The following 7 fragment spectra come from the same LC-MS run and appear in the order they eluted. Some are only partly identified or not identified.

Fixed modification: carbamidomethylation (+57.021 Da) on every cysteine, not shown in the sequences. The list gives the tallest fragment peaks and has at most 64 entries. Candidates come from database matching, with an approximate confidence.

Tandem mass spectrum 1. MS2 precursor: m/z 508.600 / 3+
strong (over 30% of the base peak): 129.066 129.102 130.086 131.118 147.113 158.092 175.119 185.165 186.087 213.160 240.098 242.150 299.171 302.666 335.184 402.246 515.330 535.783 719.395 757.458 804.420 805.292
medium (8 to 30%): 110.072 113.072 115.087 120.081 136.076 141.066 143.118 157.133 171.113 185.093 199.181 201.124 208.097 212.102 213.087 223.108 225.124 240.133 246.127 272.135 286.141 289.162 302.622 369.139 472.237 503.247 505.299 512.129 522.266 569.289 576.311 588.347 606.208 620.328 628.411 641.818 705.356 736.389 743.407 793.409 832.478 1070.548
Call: LQPDPTRFPHGMK (85%)
Identified fragments:
147.113 → y1
472.237 → y4
569.289 → y5
1070.548 → y9
535.783 → y9(2+)
641.818 → y11(2+)
242.150 → b2
129.102 → y1-H2O
130.086 → y1-NH3
225.124 → b2-NH3
110.072 → immonium H
120.081 → immonium F
Probably mixed in: NAIVDAVSTK [z=2] - b2 186.087, b3 299.171, y5 505.299, y6 620.328, y7 719.395, y8 832.478

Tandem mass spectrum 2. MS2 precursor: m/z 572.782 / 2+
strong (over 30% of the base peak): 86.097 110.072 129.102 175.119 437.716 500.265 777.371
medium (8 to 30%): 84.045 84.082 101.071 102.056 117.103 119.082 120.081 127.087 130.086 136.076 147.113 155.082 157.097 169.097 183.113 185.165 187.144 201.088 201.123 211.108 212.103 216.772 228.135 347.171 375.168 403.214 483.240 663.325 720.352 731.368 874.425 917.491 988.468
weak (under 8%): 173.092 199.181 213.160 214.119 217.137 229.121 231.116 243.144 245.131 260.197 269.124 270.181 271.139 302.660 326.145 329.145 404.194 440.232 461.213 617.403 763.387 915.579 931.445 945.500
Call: no reliable match

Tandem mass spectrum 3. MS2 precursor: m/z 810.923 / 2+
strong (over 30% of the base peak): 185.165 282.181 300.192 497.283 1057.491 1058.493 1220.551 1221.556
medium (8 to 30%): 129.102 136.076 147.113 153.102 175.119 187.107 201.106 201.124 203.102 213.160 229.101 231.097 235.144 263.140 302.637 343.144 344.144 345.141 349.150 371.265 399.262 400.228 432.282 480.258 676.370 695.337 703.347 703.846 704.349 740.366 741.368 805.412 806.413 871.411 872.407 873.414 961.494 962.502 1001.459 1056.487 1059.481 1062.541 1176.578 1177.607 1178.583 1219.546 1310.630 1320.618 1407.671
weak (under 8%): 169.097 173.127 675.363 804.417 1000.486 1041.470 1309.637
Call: KRDIYDQGGEQALK (30%)
Identified fragments:
147.113 → y1
400.228 → b3
676.370 → b5
129.102 → y1-H2O
136.076 → immonium Y
Probably mixed in: VSLVYGQMNEPPGAR [z=2] - y1 175.119, b2 187.107, b3 300.192, b4 399.262, y5 497.283, y7 740.366, y8 871.411, y10 1056.487, y11 1219.546

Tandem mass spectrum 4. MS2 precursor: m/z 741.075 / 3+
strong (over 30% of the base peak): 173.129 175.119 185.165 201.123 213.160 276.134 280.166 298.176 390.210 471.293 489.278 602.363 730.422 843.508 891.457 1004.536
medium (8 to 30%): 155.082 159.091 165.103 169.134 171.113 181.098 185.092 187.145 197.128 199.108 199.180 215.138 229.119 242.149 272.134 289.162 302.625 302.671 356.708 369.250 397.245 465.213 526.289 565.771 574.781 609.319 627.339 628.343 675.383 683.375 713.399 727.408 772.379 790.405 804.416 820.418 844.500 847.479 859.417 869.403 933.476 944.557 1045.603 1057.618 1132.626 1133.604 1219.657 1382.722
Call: unidentified

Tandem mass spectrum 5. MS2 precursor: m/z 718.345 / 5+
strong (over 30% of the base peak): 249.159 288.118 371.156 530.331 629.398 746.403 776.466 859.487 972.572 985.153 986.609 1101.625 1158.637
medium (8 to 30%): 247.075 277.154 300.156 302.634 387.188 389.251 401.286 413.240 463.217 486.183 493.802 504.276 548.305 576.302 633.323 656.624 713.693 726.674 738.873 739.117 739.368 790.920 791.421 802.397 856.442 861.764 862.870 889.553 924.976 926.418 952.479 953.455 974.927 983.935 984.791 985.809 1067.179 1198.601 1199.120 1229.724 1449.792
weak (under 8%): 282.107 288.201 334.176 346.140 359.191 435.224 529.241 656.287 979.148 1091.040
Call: not identified
Several fragments fit a peptide of similar m/z: YIGELILEDLTR [z=2] - b2 277.154, b3 334.176, y3 389.251, b4 463.217, y4 504.276, b5 576.302, y5 633.323, y6 746.403, y7 859.487, y8 972.572, y10 1158.637

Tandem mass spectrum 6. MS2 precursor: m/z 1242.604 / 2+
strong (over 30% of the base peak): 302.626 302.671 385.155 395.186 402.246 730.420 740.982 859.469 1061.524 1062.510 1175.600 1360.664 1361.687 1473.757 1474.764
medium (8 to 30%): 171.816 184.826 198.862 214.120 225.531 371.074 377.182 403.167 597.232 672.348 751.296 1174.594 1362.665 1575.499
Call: no reliable match

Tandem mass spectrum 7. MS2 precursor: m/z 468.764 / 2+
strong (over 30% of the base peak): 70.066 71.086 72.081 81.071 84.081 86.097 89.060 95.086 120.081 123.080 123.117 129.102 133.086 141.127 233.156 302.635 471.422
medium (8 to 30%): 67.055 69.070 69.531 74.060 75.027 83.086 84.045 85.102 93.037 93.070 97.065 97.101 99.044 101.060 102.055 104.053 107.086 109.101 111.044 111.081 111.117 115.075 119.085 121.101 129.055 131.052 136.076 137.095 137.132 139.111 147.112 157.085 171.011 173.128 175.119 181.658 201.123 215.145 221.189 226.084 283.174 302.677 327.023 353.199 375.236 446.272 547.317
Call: unidentified

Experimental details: Origin (species): Echinococcus multilocularis. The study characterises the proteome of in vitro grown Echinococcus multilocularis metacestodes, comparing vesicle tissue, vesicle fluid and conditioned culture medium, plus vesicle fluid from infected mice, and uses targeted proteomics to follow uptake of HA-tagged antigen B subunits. Recorded for this sample: material: metacestode vesicle tissue; method: nanoLC C18, Q Exactive, data-dependent label-free. Protease used: trypsin. The experiment used HCD for fragmentation.